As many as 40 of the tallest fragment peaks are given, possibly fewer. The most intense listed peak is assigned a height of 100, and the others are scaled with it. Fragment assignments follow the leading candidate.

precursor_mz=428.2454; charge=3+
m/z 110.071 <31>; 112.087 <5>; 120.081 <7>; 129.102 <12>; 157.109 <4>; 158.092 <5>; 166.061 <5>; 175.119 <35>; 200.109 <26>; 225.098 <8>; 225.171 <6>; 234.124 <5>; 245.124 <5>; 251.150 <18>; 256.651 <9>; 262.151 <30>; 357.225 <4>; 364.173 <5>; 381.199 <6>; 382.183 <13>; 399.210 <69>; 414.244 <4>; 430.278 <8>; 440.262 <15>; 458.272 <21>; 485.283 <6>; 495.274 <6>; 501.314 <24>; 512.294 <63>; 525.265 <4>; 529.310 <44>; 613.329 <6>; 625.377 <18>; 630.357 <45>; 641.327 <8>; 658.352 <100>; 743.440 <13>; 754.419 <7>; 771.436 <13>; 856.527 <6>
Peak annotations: 175.12 (y1 +R); 262.15 (y2 +S); 399.21 (y3 +H); 200.11 (y3(2+)); 512.29 (y4 +L); 256.65 (y4(2+)); 625.38 (y5 +I); 754.42 (y6 +E); 357.23 (b3 +RIS); 458.27 (b4 +T); 529.31 (b5 +A); 658.35 (b6 +E); 771.44 (b7 +I); 157.11 (y1-H2O); 158.09 (y1-NH3); 245.12 (y2-NH3); 381.20 (y3-H2O); 382.18 (y3-NH3); 440.26 (b4-H2O); 641.33 (b6-NH3); 430.28 (a4); 501.31 (a5); 630.36 (a6); 743.44 (a7); 225.10 (internal HS); 251.15 (internal LH); 110.07 (immonium H); 112.09 (immonium R-NH3)
Match: RISTAEILHSR (99%)
Modified residues: none | Calculated mass: 1281.7153 Da | Mass error: -0.7 ppm | Explained intensity: 90% | Cleavages seen: 8 of 10 | Stretches of unproven order: R1-S3

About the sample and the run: Sample details: run type: standard. Fragmentation was carried out by HCD. Sample: chemically synthesised peptides.